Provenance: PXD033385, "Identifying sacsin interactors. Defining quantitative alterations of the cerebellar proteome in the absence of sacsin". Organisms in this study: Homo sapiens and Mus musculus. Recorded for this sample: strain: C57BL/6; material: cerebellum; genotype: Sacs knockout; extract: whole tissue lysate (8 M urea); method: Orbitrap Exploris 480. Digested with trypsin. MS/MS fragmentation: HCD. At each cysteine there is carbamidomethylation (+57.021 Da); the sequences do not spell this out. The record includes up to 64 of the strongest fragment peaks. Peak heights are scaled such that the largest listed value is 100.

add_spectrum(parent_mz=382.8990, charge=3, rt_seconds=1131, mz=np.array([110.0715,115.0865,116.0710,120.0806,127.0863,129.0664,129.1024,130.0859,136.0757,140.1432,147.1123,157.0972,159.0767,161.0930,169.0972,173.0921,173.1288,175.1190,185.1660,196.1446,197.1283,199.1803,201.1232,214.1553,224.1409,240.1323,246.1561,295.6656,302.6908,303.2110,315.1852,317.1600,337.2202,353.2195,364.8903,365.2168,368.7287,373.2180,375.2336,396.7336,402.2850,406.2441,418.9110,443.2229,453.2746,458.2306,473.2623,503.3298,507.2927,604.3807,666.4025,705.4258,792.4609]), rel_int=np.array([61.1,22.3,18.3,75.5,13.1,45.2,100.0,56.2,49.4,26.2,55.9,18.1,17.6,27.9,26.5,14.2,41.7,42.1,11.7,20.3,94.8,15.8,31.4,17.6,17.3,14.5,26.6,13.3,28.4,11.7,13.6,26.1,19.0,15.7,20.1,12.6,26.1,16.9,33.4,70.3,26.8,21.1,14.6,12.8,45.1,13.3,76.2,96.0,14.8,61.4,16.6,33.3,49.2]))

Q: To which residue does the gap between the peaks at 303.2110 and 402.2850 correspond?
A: The step is 99.0740; valine (V) has residue mass 99.0684 and matches it.

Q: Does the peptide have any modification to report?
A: No.

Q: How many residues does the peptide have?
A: Length: 10 residues.

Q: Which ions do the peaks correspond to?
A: 147.1123 = y1 +K, 303.2110 = y2 +R, 402.2850 = y3 +V, 503.3298 = y4 +T, 604.3807 = y5 +T, 302.6908 = y5(2+), 705.4258 = y6 +T, 353.2195 = y6(2+), 792.4609 = y7 +S, 396.7336 = y7(2+), 453.2746 = y8(2+) +L, 129.1024 = y1-H2O, 130.0859 = y1-NH3, 224.1409 = b2-H2O, 337.2202 = b3-H2O, 214.1553 = a2

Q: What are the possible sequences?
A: QILSTTTVRK - 0.99

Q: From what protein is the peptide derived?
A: Vesicular glutamate transporter 2 (SLC17A6, Q9P2U8, Homo sapiens), residues 377 to 386 (not unique: other genes encoding it, 1).

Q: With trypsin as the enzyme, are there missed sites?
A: The missed-cleavage count is 1, with no cut after R9.